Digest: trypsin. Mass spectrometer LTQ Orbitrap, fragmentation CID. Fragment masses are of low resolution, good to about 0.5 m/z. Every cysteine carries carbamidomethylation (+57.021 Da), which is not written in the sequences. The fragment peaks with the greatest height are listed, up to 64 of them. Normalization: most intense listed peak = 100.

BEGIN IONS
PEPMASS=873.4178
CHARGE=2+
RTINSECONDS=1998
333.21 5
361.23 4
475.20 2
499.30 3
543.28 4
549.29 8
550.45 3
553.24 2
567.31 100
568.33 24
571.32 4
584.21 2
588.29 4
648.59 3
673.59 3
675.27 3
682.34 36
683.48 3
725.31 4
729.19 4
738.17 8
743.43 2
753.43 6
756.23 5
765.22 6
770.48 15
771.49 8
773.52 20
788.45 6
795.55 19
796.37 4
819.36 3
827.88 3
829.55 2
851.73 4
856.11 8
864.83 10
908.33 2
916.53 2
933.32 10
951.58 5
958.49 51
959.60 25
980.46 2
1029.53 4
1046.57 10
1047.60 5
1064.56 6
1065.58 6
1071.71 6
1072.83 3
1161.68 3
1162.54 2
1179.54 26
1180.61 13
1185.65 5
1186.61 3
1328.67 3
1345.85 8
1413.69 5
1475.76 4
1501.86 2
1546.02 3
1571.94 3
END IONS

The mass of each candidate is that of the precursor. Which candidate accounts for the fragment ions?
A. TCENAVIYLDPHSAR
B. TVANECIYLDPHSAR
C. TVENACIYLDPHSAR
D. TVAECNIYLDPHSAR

The answer is D. Matching the b and y ions to the spectrum gives 13 for A, 16 for B, 15 for C and 19 for D.

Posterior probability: 0.99
Annotated peaks: y5 at 567.31, y8 at 958.49, y6 at 682.34, b10 at 1179.54, y8+i at 959.60, y5+i at 568.33, y13²⁺ at 773.52, y7 at 795.55, b7-H2O at 770.48, b10+i at 1180.61, b8-H2O at 933.32, b9-H2O at 1046.57, y11 at 1345.85, y12²⁺ at 738.17, y5-H2O at 549.29, b7 at 788.45, b9 at 1064.56, y9 at 1071.71, y3 at 333.21, b12 at 1413.69, y10 at 1185.65, b8 at 951.58, y7+i at 796.37, b5-H2O at 543.28, y10+i at 1186.61, y5-H2O+i at 550.45, y6+i at 683.48, y9+i at 1072.83, b10-H2O at 1161.68, b6 at 675.27, y11-NH3 at 1328.67